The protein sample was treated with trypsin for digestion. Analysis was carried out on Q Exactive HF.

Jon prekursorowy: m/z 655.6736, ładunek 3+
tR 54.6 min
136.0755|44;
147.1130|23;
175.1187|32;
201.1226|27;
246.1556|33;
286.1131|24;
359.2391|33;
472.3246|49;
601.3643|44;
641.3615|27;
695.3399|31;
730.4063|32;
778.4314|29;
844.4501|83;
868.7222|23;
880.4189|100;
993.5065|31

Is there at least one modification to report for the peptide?
Modifications to report: none.

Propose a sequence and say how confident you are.
1) DLVHTEGQLQNEEILAR, probability 99%

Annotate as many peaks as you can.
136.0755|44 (none);
147.1130|23 (none);
175.1187|32 (y1);
201.1226|27 (a2);
246.1556|33 (y2);
286.1131|24 (none);
359.2391|33 (y3);
472.3246|49 (y4);
601.3643|44 (y5);
641.3615|27 (none);
695.3399|31 (b6);
730.4063|32 (y6);
778.4314|29 (none);
844.4501|83 (y7);
868.7222|23 (none);
880.4189|100 (b8);
993.5065|31 (b9)

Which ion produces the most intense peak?
For m/z 880.4189, the assignment is b8: the first 8 residues (DLVHTEGQ), charge 1+.

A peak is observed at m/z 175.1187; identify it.
m/z 175.1187 is y1: the last residue (R), charge 1+.

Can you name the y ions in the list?
y1, y2, y3, y4, y5, y6 and y7.